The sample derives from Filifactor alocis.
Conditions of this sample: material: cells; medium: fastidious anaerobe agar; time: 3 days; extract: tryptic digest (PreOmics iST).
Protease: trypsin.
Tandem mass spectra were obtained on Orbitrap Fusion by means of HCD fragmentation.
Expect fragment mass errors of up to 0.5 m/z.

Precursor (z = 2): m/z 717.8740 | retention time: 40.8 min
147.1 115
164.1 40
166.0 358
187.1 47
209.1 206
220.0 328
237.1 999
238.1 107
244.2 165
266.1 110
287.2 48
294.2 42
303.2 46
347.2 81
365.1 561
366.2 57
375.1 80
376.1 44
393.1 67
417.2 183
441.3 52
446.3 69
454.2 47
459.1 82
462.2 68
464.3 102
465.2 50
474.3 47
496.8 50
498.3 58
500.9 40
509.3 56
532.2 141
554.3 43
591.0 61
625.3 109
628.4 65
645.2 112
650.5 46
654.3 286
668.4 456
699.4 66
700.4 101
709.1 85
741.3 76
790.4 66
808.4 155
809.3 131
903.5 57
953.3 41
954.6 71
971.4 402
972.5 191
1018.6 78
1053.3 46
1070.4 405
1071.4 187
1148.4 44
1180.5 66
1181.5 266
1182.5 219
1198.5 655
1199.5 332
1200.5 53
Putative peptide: VHQVYYIDNGVK
Confidence: 99%
Molecular formula: C66H99N17O19; Calculated monoisotopic mass: 1433.7303 Da; Matched intensity: 66%; Backbone bonds with an ion: 10 of 11; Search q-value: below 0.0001; Protein match: Copper amine oxidase-like N-terminal domain-containing protein (HMPREF0389_01643, D6GU53); Position in protein: 411-422; Taxon: Filifactor alocis; Neutral mass: 1433.733 Da; Order taken from the database: G10-V11
Peak labels: 237.1 = b2+, 1198.5 = y10+, 365.1 = b3+, 668.4 = y11++, 1070.4 = y9+, 971.4 = y8+, 1199.5 = y10+ isotope, 1181.5 = y10-NH3+, 1182.5 = y10-NH3+ isotope, 209.1 = a2+, 972.5 = y8+ isotope, 1071.4 = y9+ isotope, 417.2 = y4+, 808.4 = y7+, 532.2 = y5+, 147.1 = y1+, 645.2 = y6+, 464.3 = b4+, 347.2 = b3-H2O+, 1018.6 = b8+, 446.3 = b4-H2O+, 1180.5 = y10-H2O+, 628.4 = y6-NH3+, 903.5 = b7+, 366.2 = b3+ isotope, 303.2 = y3+, 953.3 = y8-H2O+